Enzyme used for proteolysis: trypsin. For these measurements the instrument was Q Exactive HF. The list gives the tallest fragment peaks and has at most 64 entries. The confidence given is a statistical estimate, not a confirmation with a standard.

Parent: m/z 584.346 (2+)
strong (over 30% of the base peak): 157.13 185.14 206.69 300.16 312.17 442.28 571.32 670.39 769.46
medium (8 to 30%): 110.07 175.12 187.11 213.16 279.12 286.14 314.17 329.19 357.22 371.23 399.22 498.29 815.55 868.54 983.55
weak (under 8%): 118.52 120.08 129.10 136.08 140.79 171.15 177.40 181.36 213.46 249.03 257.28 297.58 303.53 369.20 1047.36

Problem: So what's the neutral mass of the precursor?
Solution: 1166.677 Da, the result of (m/z minus 1.00728) times 2.

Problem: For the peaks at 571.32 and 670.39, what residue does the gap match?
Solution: Observed difference: 99.07. Matching residue: valine (V). Residue mass: 99.07.

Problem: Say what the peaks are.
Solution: 175.12 = y1 +R, 329.19 = y3 +PG, 442.28 = y4 +I, 571.32 = y5 +E, 670.39 = y6 +V, 769.46 = y7 +V, 983.55 = y9 +DV, 300.16 = b3 +LAD, 399.22 = b4 +V, 312.17 = y3-17, 157.13 = a2, 371.23 = a4, 286.14 = internal ADV, 314.17 = internal DVV

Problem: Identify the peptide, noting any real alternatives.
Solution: LADVVVEIPGR (good, 90%)